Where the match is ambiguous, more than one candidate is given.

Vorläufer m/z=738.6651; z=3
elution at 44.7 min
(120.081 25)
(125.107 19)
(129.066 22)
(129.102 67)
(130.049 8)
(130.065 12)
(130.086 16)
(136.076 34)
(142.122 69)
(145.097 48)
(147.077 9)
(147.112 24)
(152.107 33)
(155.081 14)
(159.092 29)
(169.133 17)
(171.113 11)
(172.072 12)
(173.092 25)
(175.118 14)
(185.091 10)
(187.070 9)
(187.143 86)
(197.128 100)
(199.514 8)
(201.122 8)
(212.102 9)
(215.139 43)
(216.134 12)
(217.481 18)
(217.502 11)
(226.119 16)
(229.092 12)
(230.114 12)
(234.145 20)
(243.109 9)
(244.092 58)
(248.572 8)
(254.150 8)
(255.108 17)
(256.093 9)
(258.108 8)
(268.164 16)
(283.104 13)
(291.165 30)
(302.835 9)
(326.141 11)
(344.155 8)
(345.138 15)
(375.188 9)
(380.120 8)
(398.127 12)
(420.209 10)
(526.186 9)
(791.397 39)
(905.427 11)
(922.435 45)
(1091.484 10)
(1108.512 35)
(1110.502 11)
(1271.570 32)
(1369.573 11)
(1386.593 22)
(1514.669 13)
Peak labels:
y1	147.112
y2	234.145
y3	291.165
y4	420.209
y7	791.397
y8	922.435
y9	1108.512
y10	1271.570
y11	1386.593
y13	1514.669
b2	215.139
y1-H2O	129.102
y1-NH3	130.086
y2-H2O	216.134
y8-NH3	905.427
y9-NH3	1091.484
y11-NH3	1369.573
b2-H2O	197.128
b3-H2O	268.164
a2	187.143
internal AG	129.066
internal TA-CO	145.097
internal TA-H2O	155.081
internal GN	172.072
internal TA	173.092
internal DA	187.070
internal TAG-H2O	212.102
internal GNG	229.092
internal TAG	230.114
internal AGN	243.109
internal AGD	244.092
internal QE	258.108
internal TAGD	345.138
imm Y	136.076
imm W	159.092
Hits: {"LTAGDAGNGADYWMSRQEGSK": "99%"}
PTMs: none
Molecular formula: C92H140N28O34S
Theoretical neutral mass: 2212.9807 Da
Precursor error: -3.3 ppm
Backbone bonds with an ion: 11 of 20
Observed mass: 2212.973 Da
Specificity: one end was not made by the enzyme

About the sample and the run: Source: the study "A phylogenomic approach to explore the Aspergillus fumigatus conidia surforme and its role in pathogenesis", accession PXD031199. The sample: material: conidial surface peptides (trypsin shaving); medium: potato dextrose agar. Cleavage enzyme: trypsin. Instrument used: Q Exactive HF.